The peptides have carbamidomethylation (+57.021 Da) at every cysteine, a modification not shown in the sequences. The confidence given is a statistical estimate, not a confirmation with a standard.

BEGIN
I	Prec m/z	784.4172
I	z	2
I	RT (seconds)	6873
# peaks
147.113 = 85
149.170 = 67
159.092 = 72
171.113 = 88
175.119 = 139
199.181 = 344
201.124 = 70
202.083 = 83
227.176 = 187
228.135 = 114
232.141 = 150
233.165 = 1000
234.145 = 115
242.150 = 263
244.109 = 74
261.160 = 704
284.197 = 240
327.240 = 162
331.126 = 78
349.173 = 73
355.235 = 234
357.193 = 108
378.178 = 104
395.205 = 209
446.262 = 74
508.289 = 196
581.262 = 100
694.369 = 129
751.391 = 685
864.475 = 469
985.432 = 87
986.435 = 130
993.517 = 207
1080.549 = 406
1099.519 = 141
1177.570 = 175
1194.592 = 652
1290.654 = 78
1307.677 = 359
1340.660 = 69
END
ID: IFINSEIGWLYGR (confidence 0.99)
Mods: none
Molecular formula: C75H110N18O19
Precursor error: +0.2 ppm
Matched intensity: 72%
Cleavages seen: 11 of 12
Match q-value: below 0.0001
Protein match: Tetratricopeptide repeat protein (HMPREF0397_0106, D5RA71)
Observed mass: 1566.820 Da
Ions assigned: 159.092: immonium W; 171.113: int IG; 175.119: y1; 202.083: int NS; 228.135: int IN; 232.141: y2; 233.165: a2; 244.109: int GW; 261.160: b2; 331.126: int NSE; 357.193: int IGW; 378.178: y3-NH3; 395.205: y3; 508.289: y4; 694.369: y5; 751.391: y6; 864.475: y7; 993.517: y8; 1080.549: y9; 1177.570: y10-NH3; 1194.592: y10; 1290.654: y11-NH3; 1307.677: y11

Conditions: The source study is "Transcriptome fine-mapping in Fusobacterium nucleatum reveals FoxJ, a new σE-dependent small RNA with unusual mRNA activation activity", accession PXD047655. The sample is from Fusobacterium nucleatum subsp. nucleatum ATCC 23726. Recorded for this sample: strain: ATCC 23726; material: cells; genome: NZ_CP028109.1. Digested with trypsin. The spectra come from Orbitrap Fusion, and fragmentation was by HCD.